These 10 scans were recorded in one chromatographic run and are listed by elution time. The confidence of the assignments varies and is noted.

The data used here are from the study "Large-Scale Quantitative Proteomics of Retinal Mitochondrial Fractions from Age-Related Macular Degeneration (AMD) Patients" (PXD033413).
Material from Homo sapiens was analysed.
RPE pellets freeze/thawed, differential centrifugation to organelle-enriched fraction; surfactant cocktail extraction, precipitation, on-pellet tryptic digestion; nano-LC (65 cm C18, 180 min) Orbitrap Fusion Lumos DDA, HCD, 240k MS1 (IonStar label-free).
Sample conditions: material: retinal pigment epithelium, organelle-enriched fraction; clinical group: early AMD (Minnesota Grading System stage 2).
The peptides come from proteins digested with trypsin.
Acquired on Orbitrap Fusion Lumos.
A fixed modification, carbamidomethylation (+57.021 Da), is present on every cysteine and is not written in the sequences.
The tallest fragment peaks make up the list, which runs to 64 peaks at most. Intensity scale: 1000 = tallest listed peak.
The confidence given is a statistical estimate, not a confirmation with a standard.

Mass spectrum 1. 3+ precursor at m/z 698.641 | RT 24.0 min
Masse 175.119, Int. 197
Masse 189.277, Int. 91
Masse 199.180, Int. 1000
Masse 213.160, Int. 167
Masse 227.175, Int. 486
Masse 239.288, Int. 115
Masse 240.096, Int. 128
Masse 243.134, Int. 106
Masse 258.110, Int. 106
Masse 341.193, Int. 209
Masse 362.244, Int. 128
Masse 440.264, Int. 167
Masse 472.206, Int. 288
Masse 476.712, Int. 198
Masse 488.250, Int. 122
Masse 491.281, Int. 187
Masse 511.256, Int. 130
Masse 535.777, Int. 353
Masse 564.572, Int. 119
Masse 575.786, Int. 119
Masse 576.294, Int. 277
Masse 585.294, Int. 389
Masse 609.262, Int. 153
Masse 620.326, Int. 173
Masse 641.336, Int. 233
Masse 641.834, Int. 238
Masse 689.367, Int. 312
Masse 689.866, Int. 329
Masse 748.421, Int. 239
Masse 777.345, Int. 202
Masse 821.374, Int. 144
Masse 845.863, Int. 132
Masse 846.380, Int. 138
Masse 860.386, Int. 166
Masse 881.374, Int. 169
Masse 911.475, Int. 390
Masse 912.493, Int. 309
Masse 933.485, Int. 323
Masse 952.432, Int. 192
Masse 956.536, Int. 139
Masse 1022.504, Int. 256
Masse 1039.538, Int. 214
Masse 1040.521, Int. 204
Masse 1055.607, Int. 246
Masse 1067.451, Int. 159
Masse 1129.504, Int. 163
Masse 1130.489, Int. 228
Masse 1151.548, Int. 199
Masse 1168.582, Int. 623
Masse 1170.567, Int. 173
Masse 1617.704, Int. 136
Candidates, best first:
  LCQHGGLCVDAGNTHHCR selected as M+2 (high)
Formula: C82H130N32O27S3
Ion assignments: y1 (175.119), y3 (472.206), y8++ (476.712), y4 (609.262), y14++ (777.345), y15++ (845.863), y7 (881.374), y8 (952.432), y9 (1067.451)

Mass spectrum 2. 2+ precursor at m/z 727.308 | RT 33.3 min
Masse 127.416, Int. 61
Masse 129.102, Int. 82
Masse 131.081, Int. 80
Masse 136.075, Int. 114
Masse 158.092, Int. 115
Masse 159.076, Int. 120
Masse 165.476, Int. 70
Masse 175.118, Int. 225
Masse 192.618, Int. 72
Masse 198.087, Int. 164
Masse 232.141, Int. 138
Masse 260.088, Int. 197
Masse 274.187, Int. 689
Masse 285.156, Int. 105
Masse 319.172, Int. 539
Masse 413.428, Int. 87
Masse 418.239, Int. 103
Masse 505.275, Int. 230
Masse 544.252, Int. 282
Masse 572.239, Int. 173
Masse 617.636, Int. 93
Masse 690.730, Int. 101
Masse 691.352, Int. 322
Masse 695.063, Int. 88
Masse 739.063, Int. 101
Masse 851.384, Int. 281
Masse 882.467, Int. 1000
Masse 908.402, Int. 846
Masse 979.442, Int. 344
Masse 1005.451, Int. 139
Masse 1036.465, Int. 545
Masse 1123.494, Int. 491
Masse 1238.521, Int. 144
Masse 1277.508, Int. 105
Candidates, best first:
  ASGDSGAGCWSVSGR (very high)
Formula: C57H88N20O23S
Ion assignments: a2 (131.081), y1-NH3 (158.092), b2 (159.076), y1 (175.118), b3-H2O (198.087), y2 (232.141), int(SGD) (260.088), y3 (319.172), y4 (418.239), y5 (505.275), y6 (691.352), y7 (851.384), y8 (908.402), y9 (979.442), y10 (1036.465), y11 (1123.494), y12 (1238.521)

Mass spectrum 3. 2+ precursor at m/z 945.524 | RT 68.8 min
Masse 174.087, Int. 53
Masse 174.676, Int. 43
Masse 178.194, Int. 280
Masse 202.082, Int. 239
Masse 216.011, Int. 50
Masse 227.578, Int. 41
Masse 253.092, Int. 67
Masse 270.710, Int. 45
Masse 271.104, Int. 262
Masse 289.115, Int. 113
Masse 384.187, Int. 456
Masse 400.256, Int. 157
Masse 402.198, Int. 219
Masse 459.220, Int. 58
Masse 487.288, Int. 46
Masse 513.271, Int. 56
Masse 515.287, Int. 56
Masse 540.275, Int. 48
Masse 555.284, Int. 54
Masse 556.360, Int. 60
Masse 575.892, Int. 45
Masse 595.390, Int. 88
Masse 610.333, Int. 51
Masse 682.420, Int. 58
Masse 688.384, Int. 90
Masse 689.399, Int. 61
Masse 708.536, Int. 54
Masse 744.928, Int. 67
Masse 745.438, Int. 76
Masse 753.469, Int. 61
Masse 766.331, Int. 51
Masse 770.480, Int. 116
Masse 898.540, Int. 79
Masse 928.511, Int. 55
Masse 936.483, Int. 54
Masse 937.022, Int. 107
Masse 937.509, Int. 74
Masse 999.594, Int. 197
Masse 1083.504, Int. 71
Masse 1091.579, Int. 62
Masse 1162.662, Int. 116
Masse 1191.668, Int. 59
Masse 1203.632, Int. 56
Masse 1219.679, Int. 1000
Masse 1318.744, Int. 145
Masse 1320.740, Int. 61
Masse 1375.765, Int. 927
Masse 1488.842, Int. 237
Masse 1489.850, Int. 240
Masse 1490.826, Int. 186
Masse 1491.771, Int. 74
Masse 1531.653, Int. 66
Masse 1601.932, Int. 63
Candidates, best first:
  NSSLIGVGYTQTLRPGVK (very high)
Formula: C83H140N24O26
Ion assignments: a2 (174.087), b2 (202.082), b3-H2O (271.104), b3 (289.115), b4-H2O (384.187), y4 (400.256), b4 (402.198), a5 (487.288), b5 (515.287), b6-NH3 (555.284), y5 (556.360), y11++ (610.333), y13++ (688.384), y14++ (744.928), y7-NH3 (753.469), y7 (770.480), y8 (898.540), prec-NH3++ (937.022), y9 (999.594), y10 (1162.662), y11 (1219.679), y12 (1318.744), y13 (1375.765), y14 (1488.842), y14 13C (1489.850), b14 (1490.826), y15 (1601.932)

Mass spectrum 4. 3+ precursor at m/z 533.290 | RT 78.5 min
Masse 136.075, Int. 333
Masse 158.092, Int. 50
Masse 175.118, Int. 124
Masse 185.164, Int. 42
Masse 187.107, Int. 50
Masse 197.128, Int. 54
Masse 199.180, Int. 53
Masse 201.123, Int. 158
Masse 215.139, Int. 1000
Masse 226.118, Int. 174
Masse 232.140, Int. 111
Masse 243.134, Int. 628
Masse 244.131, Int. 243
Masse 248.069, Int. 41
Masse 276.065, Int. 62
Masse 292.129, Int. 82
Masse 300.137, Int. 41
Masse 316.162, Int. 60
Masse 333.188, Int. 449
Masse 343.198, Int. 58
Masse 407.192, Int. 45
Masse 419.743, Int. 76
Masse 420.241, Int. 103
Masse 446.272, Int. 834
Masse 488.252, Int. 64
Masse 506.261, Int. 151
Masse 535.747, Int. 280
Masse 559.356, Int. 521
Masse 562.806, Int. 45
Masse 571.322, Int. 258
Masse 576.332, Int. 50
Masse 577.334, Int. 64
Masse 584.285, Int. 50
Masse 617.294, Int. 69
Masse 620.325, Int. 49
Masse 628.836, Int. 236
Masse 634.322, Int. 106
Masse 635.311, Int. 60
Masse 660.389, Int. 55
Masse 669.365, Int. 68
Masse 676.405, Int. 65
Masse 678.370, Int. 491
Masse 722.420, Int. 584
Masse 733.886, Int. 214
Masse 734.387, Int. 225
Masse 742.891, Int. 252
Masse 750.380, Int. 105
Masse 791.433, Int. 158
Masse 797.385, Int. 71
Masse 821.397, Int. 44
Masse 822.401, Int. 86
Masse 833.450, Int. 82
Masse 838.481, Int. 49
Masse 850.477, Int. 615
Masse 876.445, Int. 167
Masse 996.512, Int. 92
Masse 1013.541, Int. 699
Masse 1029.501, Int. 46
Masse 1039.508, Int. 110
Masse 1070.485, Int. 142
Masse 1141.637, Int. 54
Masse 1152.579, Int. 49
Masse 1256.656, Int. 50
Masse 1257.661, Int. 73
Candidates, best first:
  LEVN(deam)KYQYLLTGR (very high)
Formula: C73H116N18O22
Ion assignments: imm(Y) (136.075), y1-NH3 (158.092), y1 (175.118), a2 (215.139), y2 (232.140), b2 (243.134), int(N(deam)K) (244.131), int(YQ) (292.129), y3-NH3 (316.162), y3 (333.188), int(VN(deam)K) (343.198), int(N(deam)KY) (407.192), y4 (446.272), int(VN(deam)KY) (506.261), y5 (559.356), y9-NH3++ (562.806), y9++ (571.322), y10-NH3++ (620.325), y10++ (628.836), y11-H2O++ (669.365), y11++ (678.370), y6 (722.420), y12-H2O++ (733.886), y12-H2O++ 13C (734.387), y12++ (742.891), y7-NH3 (833.450), y7 (850.477), b7 (876.445), y8-NH3 (996.512), y8 (1013.541), b8 (1039.508), y9 (1141.637), y10 (1256.656), y10 13C (1257.661)

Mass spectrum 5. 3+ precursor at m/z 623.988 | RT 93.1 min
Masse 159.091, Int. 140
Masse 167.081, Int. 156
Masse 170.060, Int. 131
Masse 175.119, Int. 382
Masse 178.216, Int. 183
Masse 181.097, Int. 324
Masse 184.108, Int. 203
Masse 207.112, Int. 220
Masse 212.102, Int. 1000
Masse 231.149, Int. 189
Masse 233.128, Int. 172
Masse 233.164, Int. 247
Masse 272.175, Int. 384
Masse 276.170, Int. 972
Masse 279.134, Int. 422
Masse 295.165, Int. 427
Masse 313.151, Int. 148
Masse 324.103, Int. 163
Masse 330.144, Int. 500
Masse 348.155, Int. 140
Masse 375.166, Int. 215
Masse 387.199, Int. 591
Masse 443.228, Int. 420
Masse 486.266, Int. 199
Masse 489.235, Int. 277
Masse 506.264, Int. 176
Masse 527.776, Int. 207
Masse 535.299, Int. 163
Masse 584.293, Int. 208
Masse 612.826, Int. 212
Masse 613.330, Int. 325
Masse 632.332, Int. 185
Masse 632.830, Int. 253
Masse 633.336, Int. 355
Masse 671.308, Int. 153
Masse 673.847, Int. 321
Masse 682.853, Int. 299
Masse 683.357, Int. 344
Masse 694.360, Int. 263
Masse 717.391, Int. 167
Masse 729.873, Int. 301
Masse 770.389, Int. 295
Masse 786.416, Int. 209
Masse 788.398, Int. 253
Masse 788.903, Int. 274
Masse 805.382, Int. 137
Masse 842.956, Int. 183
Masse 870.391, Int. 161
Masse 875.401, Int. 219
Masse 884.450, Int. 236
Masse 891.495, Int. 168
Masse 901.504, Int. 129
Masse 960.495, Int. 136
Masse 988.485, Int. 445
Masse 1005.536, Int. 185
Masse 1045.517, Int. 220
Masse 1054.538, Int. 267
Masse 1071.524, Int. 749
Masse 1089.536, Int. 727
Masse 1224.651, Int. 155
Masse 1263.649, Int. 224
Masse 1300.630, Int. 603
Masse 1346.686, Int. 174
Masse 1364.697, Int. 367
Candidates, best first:
  FKPSYVHSFGLTPNYI (moderate)
Ion assignments: b2 (276.170), y2 (295.165), int(TPN) (313.151), int(PSY-H2O) (330.144), int(PSY) (348.155), int(PNY) (375.166), b4-NH3 (443.228), y4-NH3 (489.235), y4 (506.264), b11++ (632.332), b11++ 13C (632.830), b11++ 13C2 (633.336), b12-H2O++ (673.847), b12++ (682.853), b12++ 13C (683.357), b14++ (788.398), b14++ 13C (788.903), b11 (1263.649), b12-H2O (1346.686), b12 (1364.697)

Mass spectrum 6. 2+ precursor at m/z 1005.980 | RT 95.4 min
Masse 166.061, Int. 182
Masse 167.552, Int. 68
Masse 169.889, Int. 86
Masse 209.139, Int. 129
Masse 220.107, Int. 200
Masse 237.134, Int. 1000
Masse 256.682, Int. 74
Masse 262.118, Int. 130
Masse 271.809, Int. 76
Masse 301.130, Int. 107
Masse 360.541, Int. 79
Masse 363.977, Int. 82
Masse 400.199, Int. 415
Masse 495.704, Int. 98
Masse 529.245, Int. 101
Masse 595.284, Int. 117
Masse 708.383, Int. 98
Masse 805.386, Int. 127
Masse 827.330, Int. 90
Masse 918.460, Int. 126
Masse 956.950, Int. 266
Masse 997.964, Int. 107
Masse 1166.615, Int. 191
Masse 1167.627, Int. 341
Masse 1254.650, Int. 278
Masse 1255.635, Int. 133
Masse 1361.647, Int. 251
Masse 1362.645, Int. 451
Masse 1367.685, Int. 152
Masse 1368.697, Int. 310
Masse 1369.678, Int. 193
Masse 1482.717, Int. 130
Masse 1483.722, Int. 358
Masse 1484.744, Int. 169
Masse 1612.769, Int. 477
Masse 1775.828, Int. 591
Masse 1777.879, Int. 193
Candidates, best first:
  VHYENN(deam)SPFLTITSMTR (very low)
Ion assignments: a2 (209.139), b2 (237.134), b3 (400.199), b4 (529.245), y5 (595.284), y6 (708.383), b7-H2O (827.330), y10 (1166.615), y12 (1368.697), y13 (1482.717)

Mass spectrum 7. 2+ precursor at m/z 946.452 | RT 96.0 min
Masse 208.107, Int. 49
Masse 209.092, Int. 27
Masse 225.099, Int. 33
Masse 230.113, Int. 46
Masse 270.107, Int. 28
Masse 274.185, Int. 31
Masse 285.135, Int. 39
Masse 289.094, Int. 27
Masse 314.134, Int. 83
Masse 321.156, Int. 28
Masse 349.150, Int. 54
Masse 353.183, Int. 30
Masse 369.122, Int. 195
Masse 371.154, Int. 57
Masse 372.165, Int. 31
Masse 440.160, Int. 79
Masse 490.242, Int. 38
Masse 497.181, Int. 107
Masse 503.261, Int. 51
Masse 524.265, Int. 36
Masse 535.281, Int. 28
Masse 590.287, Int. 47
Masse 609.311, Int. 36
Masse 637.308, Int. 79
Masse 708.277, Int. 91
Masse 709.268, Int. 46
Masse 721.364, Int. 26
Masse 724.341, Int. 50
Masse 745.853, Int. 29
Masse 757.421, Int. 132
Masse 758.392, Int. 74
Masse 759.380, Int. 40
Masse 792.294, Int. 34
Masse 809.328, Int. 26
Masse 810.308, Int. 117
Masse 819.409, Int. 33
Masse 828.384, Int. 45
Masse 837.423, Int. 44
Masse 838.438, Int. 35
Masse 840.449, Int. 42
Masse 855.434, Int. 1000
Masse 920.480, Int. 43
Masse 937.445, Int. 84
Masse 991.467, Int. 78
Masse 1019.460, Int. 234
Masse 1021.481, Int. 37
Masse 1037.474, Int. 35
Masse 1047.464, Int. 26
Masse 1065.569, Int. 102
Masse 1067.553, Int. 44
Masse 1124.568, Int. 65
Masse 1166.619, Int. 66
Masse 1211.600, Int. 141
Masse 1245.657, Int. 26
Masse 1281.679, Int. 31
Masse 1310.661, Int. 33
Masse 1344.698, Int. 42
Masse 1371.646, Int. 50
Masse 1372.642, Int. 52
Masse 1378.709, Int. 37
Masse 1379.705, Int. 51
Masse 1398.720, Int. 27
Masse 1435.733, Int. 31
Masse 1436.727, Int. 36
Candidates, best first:
  QPCAGPDTPIPPASHFSL (high)
Formula: C84H126N22O26S
Ion assignments: b2-H2O (208.107), b2-NH3 (209.092), int(SH) (225.099), int(GPD) (270.107), int(HF) (285.135), int(CAG) (289.094), int(PDT) (314.134), int(PPAS) (353.183), b3-NH3 (369.122), int(GPDT) (371.154), int(SHF) (372.165), b4-NH3 (440.160), int(PPASH) (490.242), b5-NH3 (497.181), y4 (503.261), y5 (590.287), int(PPASHF) (637.308), b7-H2O (708.277), b7-NH3 (709.268), y7 (758.392), b8-H2O (809.328), b8-NH3 (810.308), b16-H2O++ (828.384), y8-H2O (837.423), y8 (855.434), prec-H2O++ (937.445), b10-H2O (1019.460), b10 (1037.474), y10 (1065.569), y11 (1166.619), b14-H2O (1371.646), b14-NH3 (1372.642), y13 (1378.709), y13 13C (1379.705), y14 (1435.733), y14 13C (1436.727)

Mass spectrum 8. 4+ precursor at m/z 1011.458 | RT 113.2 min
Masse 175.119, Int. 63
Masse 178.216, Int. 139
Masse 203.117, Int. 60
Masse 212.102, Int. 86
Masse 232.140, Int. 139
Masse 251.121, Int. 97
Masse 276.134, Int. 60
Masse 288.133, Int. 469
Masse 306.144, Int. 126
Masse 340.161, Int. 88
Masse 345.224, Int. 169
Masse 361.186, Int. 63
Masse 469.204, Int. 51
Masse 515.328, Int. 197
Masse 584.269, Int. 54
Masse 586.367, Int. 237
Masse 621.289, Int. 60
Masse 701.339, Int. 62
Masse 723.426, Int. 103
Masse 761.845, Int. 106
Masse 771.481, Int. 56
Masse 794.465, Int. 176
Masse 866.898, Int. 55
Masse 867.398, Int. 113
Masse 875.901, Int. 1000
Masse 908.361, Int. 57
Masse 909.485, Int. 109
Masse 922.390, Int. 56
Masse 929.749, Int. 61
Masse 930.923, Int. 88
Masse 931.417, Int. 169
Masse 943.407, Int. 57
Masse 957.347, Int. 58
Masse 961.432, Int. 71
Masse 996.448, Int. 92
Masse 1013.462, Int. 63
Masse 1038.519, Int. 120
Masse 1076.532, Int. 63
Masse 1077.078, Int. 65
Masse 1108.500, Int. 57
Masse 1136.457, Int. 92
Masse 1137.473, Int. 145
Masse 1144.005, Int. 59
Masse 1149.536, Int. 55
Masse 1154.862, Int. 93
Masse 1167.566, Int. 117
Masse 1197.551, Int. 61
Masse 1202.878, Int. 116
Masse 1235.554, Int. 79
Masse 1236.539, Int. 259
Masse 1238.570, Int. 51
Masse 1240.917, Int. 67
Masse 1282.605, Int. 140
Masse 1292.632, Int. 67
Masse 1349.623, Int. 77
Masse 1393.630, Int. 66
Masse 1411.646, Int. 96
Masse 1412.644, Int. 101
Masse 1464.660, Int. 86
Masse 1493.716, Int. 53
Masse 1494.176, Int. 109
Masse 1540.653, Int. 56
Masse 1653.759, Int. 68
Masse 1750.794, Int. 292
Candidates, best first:
  ASFMGSTFNISLN(deam)KEEMEFQPNQEDEEDAHAGIIGR (low)
  ASFMGSTFNISLNKEEMEFQPNQEDEEDAHAGIIGR selected as M+1 (very low)
  ASFMGSTFN(deam)ISLNKEEMEFQPNQEDEEDAHAGIIGR (very low)
Ion assignments for the leading candidate: y1 (175.119), int(PN) (212.102), y2 (232.140), int(FQ) (276.134), b3-H2O (288.133), b3 (306.144), int(QPN) (340.161), y3 (345.224), int(PNQE) (469.204), y5 (515.328), y16+++ (584.269), y6 (586.367), y7 (723.426), y14-NH3++ (761.845), y8 (794.465), y16-H2O++ (866.898), y16-NH3++ (867.398), y16++ (875.901), y9 (909.485), y24+++ (929.749), y17-H2O++ (930.923), y17-NH3++ (931.417), b9 (943.407), y26+++ (996.448), y18++ (1013.462), y10 (1038.519), y30+++ (1154.862), y11 (1167.566), y32+++ (1202.878), b12-H2O (1238.570), y12 (1282.605), y13-H2O (1393.630), y13 (1411.646), y13 13C (1412.644), y26++ (1494.176), y15 (1653.759), y16 (1750.794)

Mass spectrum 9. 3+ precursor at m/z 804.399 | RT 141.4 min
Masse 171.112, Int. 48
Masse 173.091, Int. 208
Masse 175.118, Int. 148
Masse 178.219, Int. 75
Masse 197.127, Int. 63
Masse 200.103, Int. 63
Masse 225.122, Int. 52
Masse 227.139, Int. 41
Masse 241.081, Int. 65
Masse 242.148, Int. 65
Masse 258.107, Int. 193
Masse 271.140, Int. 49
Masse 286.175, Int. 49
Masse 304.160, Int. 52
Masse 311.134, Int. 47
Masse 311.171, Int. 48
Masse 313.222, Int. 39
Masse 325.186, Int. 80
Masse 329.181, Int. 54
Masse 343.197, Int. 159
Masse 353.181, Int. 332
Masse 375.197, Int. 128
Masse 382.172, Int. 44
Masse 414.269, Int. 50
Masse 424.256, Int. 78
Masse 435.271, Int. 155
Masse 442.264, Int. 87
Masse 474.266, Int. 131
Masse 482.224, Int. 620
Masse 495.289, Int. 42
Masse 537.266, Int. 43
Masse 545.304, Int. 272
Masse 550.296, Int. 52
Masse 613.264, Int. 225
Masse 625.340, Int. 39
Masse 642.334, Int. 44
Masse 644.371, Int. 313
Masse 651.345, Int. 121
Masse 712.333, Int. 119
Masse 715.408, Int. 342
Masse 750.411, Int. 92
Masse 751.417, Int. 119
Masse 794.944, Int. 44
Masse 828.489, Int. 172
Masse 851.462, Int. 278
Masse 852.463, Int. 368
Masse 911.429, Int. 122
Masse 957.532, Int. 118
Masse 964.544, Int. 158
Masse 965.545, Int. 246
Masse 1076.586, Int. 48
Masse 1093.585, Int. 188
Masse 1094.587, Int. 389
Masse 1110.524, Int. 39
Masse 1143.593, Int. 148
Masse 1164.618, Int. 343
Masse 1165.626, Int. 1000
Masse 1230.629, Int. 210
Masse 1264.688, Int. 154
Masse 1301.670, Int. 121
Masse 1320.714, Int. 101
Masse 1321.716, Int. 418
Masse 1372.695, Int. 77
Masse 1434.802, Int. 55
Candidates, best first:
  (pyro)-ELQEMVQAQAASGEELAVAVAER (moderate)
Ion assignments: int(AV) (171.112), y1 (175.118), a2 (197.127), int(QA) (200.103), b2 (225.122), int(LQ) (242.148), int(QE) (258.107), int(AQA) (271.140), y2 (304.160), a3 (325.186), b3 (353.181), y3 (375.197), y4 (474.266), b4 (482.224), y5 (545.304), b5 (613.264), y13-H2O++ (642.334), y6 (644.371), y13++ (651.345), b6 (712.333), y7 (715.408), y8 (828.489), b8 (911.429), y9 (957.532), b10 (1110.524), y11 (1143.593), y12 (1230.629), y13 (1301.670), y14 (1372.695)

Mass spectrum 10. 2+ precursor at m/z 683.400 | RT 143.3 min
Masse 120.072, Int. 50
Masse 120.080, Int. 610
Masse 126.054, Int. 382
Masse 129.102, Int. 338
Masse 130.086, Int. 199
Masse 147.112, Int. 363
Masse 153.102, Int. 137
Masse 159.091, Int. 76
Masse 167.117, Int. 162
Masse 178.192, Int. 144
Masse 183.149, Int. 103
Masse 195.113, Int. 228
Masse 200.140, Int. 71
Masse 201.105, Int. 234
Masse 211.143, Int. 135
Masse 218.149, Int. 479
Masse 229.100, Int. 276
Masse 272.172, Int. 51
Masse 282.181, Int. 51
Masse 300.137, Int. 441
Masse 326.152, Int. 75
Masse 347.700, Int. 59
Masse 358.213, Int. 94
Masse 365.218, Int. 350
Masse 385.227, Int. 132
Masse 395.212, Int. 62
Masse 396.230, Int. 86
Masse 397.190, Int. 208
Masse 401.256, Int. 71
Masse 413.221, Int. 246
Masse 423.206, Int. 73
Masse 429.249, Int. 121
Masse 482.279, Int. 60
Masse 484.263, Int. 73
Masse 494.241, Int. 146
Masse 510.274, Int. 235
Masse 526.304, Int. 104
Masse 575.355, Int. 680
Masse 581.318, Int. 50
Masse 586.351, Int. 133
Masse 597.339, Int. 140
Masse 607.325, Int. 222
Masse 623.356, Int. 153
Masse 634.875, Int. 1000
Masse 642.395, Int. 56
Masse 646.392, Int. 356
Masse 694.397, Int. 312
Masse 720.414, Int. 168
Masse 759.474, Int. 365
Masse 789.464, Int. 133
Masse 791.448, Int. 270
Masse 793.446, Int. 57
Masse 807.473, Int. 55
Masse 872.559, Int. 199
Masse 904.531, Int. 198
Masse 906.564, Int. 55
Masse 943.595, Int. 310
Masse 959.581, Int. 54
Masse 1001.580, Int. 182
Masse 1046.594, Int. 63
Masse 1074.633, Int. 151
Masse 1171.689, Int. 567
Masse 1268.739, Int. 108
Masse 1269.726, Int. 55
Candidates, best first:
  PPPMAIIAPLFAK (very high)
Formula: C67H108N14O14S
Ion assignments: imm(F) (120.080), y1-H2O (129.102), y1-NH3 (130.086), y1 (147.112), a2 (167.117), int(PL-CO) (183.149), b2 (195.113), y2-H2O (200.140), int(PM-CO) (201.105), int(PL) (211.143), y2 (218.149), int(PM) (229.100), int(IAP) (282.181), int(PMA) (300.137), int(PPM) (326.152), int(PLF) (358.213), y3 (365.218), a4 (395.212), int(PPMA) (397.190), int(PMAI) (413.221), b4 (423.206), int(MAII) (429.249), b5 (494.241), int(PPMAI) (510.274), int(PMAII) (526.304), y5 (575.355), y11++ (586.351), int(PMAIIA) (597.339), b6 (607.325), int(PPMAII) (623.356), y12++ (634.875), y6 (646.392), b7 (720.414), y7 (759.474), b8 (791.448), y8 (872.559), y9 (943.595), b10 (1001.580), y10 (1074.633), y11 (1171.689), y12 (1268.739)